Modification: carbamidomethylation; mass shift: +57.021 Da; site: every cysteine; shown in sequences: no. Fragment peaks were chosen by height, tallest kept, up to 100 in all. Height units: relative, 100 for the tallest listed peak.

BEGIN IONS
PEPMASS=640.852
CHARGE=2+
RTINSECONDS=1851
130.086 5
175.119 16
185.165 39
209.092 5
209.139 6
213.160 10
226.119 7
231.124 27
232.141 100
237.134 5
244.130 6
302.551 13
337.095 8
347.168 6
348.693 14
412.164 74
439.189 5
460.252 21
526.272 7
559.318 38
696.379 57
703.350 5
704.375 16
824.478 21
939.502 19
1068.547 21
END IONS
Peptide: VLEDKHVIDGR
Confidence: 99%
Other candidates: n/a
Formula: C55H93N17O18
Calculated monoisotopic mass: 1279.6884 Da
Matched intensity: 72%
Cleavages seen: 9 of 10
Protein: RNA-binding protein Musashi isogeny 2 (KK1_023189, A0A151T148)
Protein positions: 63-73
Precursor neutral mass: 1279.689 Da
Order not fixed by the main ion series: V1-L2
Fragment ions:
175.12: y1
185.17: a2
209.14: int HV-CO
213.16: b2
232.14: y2
237.13: int HV
244.13: int DK
347.17: y3
348.69: y6^2+
460.25: y4
559.32: y5
696.38: y6
704.38: b6-H2O
824.48: y7
939.50: y8
1068.55: y9

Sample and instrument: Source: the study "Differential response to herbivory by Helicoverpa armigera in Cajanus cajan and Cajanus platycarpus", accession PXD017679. The sample comes from Cajanus cajan. Experimental condition: material: leaf. Proteins were cut into peptides with trypsin. MS instrument: Q Exactive HF.